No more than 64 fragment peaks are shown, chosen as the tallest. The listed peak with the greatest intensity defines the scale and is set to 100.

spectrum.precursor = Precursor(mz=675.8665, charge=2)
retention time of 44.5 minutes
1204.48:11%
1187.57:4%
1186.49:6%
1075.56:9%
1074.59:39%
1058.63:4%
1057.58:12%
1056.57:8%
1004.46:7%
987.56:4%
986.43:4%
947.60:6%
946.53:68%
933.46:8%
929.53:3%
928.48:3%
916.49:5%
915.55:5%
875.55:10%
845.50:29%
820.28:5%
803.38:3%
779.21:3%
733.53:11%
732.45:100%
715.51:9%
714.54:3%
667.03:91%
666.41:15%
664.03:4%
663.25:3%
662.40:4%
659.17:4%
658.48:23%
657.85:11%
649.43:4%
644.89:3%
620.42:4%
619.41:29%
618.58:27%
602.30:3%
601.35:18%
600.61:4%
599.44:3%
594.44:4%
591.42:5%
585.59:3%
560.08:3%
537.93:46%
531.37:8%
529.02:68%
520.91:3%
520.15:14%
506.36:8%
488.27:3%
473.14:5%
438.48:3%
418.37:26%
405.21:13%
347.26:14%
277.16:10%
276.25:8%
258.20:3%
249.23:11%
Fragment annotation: 276.25 y2 +EK; 347.26 y3 +A; 418.37 y4 +A; 531.37 y5 +I; 732.45 y7 +NS; 845.50 y8 +L; 946.53 y9 +T; 1074.59 y10 +Q; 537.93 y10++; 594.44 y11++ +L; 277.16 b2 +YL; 405.21 b3 +Q; 506.36 b4 +T; 619.41 b5 +L; 933.46 b8 +NSI; 1004.46 b9 +A; 258.20 y2-H2O; 928.48 y9-H2O; 929.53 y9-NH3; 1056.57 y10-H2O; 529.02 y10-H2O++; 488.27 b4-H2O; 803.38 b7-NH3; 915.55 b8-H2O; 249.23 a2; 591.42 a5; 601.35 b5-H2O or y6-NH3; 715.51 b6-H2O or y7-NH3; 1057.58 b10-H2O or y10-NH3; 667.03 prec-H2O++; 620.42 b5 M+1; 733.53 y7 M+1; 947.60 y9 M+1
Match: YLQTLNSIAAEK
ID confidence: near certain, 99%
Explained intensity: 77% | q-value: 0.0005 | Measured neutral mass: 1349.718 Da

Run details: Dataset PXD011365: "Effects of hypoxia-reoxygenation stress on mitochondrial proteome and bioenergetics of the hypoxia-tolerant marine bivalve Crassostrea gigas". Biological source: Magallana gigas. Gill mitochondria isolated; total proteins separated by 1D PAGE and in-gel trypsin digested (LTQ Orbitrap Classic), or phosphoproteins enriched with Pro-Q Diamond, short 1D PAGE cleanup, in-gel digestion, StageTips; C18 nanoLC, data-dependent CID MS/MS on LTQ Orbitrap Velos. Conditions of this sample: material: gill mitochondria. The protease here was trypsin. The fragments were produced by CID. Fragments were measured at unit resolution, so match them within 0.5 m/z.